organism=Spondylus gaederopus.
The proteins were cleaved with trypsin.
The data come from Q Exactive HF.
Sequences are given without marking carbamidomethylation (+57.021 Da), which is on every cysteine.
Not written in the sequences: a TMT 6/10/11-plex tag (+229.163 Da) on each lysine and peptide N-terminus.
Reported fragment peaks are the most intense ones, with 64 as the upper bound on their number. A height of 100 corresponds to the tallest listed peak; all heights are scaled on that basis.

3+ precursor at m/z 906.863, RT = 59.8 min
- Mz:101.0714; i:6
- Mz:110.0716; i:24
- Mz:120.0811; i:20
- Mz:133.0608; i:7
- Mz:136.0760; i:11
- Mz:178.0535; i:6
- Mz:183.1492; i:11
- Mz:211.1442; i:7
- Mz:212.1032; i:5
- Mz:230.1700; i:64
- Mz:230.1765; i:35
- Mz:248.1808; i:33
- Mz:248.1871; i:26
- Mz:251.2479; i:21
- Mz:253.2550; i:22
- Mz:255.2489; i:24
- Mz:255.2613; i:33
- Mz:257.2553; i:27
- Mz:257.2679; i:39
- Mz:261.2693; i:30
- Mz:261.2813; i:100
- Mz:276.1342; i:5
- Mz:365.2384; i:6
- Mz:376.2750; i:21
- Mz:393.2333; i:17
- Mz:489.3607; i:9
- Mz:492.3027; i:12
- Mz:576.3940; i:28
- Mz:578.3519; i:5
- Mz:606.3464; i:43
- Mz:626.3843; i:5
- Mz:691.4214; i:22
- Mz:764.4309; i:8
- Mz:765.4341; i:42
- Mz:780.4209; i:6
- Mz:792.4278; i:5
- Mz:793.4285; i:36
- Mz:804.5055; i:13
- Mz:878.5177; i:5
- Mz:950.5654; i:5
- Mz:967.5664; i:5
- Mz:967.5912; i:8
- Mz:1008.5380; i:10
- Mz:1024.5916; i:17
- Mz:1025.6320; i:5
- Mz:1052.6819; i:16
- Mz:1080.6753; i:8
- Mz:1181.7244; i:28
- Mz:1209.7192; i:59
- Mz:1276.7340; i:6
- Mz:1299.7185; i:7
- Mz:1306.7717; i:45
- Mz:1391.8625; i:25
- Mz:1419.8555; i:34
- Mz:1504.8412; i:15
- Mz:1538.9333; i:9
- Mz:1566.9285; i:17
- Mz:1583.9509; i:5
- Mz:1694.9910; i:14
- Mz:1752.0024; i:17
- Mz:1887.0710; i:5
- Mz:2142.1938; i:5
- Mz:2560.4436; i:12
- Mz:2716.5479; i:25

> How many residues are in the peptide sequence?
20 residues in total.

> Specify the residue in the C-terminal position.
Lysine, K.

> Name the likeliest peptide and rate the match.
VGTRPINLEPIFQGYIDSLK [0.99]

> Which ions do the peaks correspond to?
[(376.2750, "y1"), (489.3607, "y2"), (576.3940, "y3"), (691.4214, "y4"), (804.5055, "y5"), (967.5664, "y6"), (1024.5916, "y7"), (1299.7185, "y9"), (967.5912, "b7"), (1080.6753, "b8"), (1209.7192, "b9"), (1306.7717, "b10"), (1419.8555, "b11"), (1566.9285, "b12"), (1694.9910, "b13"), (1752.0024, "b14"), (626.3843, "b4-NH3"), (950.5654, "b7-NH3"), (1052.6819, "a8"), (1181.7244, "a9"), (1391.8625, "a11"), (1538.9333, "a12"), (101.0714, "immonium Q"), (120.0811, "immonium F"), (136.0760, "immonium Y"), (230.1700, "cleaved tag")]